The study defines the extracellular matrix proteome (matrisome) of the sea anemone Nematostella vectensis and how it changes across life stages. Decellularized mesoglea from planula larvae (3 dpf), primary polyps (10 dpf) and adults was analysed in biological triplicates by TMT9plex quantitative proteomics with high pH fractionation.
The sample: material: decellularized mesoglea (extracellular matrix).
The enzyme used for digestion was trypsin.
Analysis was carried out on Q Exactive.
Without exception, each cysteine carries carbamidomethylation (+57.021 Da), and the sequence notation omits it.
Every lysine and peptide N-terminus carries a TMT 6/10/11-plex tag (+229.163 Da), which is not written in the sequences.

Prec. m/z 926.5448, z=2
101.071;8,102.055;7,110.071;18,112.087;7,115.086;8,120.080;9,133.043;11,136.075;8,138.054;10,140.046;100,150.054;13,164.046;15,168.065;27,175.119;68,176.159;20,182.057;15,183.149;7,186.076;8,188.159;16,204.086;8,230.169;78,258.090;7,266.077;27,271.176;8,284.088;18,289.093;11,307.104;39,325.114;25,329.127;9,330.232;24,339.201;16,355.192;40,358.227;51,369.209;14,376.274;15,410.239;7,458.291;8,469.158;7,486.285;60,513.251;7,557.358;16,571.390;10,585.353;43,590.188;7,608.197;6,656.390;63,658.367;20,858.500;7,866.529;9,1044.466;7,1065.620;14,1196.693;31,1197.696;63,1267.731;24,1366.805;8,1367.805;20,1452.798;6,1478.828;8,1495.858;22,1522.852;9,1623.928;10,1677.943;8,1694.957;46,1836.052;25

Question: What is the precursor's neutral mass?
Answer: The neutral mass is 1851.075 Da, from (m/z − 1.00728) × 2.

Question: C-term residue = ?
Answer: Arginine (R).

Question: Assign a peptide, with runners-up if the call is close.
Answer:
* QQVAPLQASEVAIIR | near certain

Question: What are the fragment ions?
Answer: 230.169 whole tag, 175.119 y1, 656.390 b4, 486.285 b2, 358.227 b1, 585.353 b3, 1196.693 y11, 330.232 a1, 1267.731 y12, 339.201 int PLQ, 557.358 a3, 1065.620 b8, 571.390 y5, 866.529 b6, 1366.805 y13, 458.291 a2, 101.071 imm(Q), 271.176 y2-NH3, 858.500 y8, 410.239 int APLQ, 102.055 imm(E), 112.087 imm(R-NH3)

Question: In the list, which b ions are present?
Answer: b1, b2, b3, b4, b6 and b8.

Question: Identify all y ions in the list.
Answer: y1, y5, y8, y11, y12 and y13.

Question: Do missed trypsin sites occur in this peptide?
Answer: No.